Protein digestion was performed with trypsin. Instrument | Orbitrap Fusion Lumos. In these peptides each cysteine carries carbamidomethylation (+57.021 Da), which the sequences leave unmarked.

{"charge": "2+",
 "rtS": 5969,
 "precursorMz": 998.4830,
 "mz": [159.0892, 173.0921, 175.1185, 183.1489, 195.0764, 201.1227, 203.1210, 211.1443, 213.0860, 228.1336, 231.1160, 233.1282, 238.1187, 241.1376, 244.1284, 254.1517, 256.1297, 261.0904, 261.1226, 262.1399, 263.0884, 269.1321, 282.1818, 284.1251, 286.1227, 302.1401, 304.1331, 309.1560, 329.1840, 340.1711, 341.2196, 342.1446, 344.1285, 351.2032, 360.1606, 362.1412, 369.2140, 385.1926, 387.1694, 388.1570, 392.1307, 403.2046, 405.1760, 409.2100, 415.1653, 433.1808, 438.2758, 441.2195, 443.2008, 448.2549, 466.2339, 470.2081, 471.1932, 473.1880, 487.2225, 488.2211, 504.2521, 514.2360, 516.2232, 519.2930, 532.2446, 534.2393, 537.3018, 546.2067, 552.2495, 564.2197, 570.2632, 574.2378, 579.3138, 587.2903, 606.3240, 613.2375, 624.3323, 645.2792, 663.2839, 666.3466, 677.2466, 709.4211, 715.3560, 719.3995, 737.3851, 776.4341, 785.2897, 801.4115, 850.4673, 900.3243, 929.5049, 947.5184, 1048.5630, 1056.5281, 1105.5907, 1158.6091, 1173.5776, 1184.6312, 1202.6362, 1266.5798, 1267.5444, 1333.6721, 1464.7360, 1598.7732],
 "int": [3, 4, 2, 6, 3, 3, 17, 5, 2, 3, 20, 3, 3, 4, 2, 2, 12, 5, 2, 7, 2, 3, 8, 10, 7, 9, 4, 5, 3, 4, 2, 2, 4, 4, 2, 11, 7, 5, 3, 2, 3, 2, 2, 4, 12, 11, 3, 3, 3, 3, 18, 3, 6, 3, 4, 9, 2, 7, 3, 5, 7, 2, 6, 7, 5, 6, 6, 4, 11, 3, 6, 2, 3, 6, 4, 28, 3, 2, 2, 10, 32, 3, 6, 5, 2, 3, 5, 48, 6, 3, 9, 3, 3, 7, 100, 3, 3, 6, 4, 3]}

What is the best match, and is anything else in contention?
1. VMATEMMPGTPIASLGFDK, probability 0.99

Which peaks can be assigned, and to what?
mz,ion
262.1399,y2
409.2100,y3
466.2339,y4
579.3138,y5
666.3466,y6
737.3851,y7
850.4673,y8
947.5184,y9
1048.5630,y10
1105.5907,y11
1202.6362,y12
1333.6721,y13
1464.7360,y14
231.1160,b2
403.2046,b4
532.2446,b5
663.2839,b6
244.1284,y2-H2O
929.5049,y9-H2O
1184.6312,y12-H2O
385.1926,b4-H2O
514.2360,b5-H2O
645.2792,b6-H2O
203.1210,a2
504.2521,a5
173.0921,int. AT
183.1489,int. PI-CO
201.1227,int. SL
211.1443,int. PI
238.1187,int. PGT-H2O
256.1297,int. PGT
261.0904,int. EM
263.0884,int. MM
282.1818,int. PIA
286.1227,int. MPG
304.1331,int. MAT
329.1840,int. ASLG
344.1285,int. TEM-H2O
362.1412,int. TEM
369.2140,int. GTPI
387.1694,int. MPGT
392.1307,int. EMM
537.3018,int. PGTPIA

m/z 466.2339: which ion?
What appears at m/z 466.2339 is y4, namely the last 4 residues (GFDK), charge 1+.

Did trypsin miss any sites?
Missed sites: 0.